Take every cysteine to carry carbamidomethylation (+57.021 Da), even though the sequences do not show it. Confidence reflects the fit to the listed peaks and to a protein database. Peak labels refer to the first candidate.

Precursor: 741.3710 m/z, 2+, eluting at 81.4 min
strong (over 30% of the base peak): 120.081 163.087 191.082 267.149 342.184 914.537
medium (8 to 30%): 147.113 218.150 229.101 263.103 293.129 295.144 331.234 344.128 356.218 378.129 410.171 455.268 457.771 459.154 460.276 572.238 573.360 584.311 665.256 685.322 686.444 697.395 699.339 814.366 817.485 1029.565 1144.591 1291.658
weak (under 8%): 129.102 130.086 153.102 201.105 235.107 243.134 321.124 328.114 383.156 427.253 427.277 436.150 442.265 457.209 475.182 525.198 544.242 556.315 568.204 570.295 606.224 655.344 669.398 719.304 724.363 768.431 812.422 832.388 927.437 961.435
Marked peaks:
147.113 → y1 +K
218.150 → y2 +A
331.234 → y3 +L
460.276 → y4 +E
573.360 → y5 +L
686.444 → y6 +L
817.485 → y7 +M
914.537 → y8 +P
457.771 → y8^2
1029.565 → y9 +D
1144.591 → y10 +D
1291.658 → y11 +F
191.082 → b1 +(carb)-F
568.204 → b4 +FDD
665.256 → b5 +P
129.102 → y1-H2O
130.086 → y1-NH3
442.265 → y4-H2O
163.087 → a1
201.105 → int PM-CO
229.101 → int PM
235.107 → int FD-CO
243.134 → int LE
263.103 → int FD
328.114 → int DDP
342.184 → int PML
344.128 → int DPM
356.218 → int LLE
378.129 → int FDD
427.253 → int LELA
455.268 → int PMLL
457.209 → int DPML
459.154 → int DDPM
475.182 → int FDDP
584.311 → int PMLLE
697.395 → int PMLLEL
120.081 → immonium F
Proposed sequence: (carb)-FFDDPMLLELAK (prob. 0.99)
Calculated monoisotopic mass: 1480.7272 Da
Mass error: +0.2 ppm
Bonds covered: 11 of 11
Protein match: 116 kDa U5 small nuclear ribonucleoprotein component (EFTUD2, Q15029)
Taxon: Homo sapiens
Precursor neutral mass: 1480.727 Da
Order not fixed by the main ion series: none

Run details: The sample comes from Homo sapiens. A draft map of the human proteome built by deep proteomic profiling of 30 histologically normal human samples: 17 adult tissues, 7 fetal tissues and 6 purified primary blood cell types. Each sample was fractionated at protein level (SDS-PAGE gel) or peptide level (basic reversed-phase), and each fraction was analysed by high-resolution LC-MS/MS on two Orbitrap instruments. Experimental condition: clinical group: histologically normal; time: adult; material: CD4+ T cells; extract: basic reversed-phase peptide fractionation; method: basic reversed-phase fractionation, LTQ Orbitrap Elite; fraction: 17. The peptides come from proteins digested with trypsin. Spectra were acquired by HCD fragmentation.